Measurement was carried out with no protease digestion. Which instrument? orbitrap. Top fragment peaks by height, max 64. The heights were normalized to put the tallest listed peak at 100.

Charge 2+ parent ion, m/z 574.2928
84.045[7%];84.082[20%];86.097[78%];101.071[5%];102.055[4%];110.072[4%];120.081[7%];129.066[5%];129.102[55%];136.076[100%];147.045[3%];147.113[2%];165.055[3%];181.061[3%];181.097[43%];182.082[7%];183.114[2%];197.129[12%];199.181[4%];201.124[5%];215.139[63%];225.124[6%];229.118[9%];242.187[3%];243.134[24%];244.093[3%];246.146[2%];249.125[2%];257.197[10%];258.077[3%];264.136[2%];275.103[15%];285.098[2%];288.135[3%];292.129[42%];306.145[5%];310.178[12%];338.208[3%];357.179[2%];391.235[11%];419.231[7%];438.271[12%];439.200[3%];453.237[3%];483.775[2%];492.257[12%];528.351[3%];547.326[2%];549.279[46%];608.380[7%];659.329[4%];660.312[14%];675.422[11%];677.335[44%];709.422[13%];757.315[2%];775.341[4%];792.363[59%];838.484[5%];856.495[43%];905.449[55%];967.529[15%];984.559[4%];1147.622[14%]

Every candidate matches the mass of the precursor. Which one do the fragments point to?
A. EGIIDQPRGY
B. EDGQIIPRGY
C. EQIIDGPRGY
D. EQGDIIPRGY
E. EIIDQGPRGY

E
Series b and y, matched ions: 2 for A, 2 for B, 3 for C, 2 for D and 7 for E.

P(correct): 0.99
What each peak is: 84.045 is imm(E-H2O), 86.097 is imm(L/I), 101.071 is imm(Q), 102.055 is a1, 136.076 is imm(Y), 182.082 is y1, 201.124 is int. ID-CO, 215.139 is a2, 225.124 is b2-H2O, 229.118 is int. ID, 243.134 is b2, 244.093 is int. DQ, 338.208 is b3-H2O, 357.179 is int. IDQ, 453.237 is b4-H2O, 492.257 is y4, 549.279 is y5, 660.312 is y6-NH3, 677.335 is y6, 775.341 is y7-NH3, 792.363 is y7, 905.449 is y8